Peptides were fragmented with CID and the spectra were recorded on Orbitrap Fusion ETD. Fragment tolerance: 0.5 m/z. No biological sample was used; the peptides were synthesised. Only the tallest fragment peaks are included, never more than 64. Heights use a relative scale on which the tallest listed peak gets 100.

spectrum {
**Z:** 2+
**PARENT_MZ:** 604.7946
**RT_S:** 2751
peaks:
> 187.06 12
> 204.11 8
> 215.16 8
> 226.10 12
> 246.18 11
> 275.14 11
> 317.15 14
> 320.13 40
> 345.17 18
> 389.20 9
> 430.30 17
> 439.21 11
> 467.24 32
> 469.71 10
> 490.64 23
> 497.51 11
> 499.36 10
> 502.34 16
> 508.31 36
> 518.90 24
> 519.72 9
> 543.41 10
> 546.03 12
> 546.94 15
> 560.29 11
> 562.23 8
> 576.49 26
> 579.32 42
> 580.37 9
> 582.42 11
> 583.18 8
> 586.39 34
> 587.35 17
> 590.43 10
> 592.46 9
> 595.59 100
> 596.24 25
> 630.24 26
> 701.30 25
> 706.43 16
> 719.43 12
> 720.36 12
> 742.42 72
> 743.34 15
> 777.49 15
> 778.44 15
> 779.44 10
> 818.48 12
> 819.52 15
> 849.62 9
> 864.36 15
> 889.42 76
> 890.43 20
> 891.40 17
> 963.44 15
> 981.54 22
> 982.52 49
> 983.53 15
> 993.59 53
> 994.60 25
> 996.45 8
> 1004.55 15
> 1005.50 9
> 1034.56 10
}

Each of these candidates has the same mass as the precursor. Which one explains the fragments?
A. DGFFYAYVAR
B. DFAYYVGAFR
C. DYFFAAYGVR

Select A (DGFFYAYVAR). A count of matched b and y ions gives 15 for A, 4 for B and 2 for C.

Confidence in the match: 99%
Interpreted peaks: 246.18 -> y2 | 320.13 -> b3 | 345.17 -> y3 | 439.21 -> a4 | 467.24 -> b4 | 508.31 -> y4 | 518.90 -> y8^2 | 579.32 -> y5 | 580.37 -> y5+i | 595.59 -> prec-18^2 | 630.24 -> b5 | 701.30 -> b6 | 742.42 -> y6 | 743.34 -> y6+i | 864.36 -> b7 | 889.42 -> y7 | 890.43 -> y7+i | 963.44 -> b8 | 1034.56 -> b9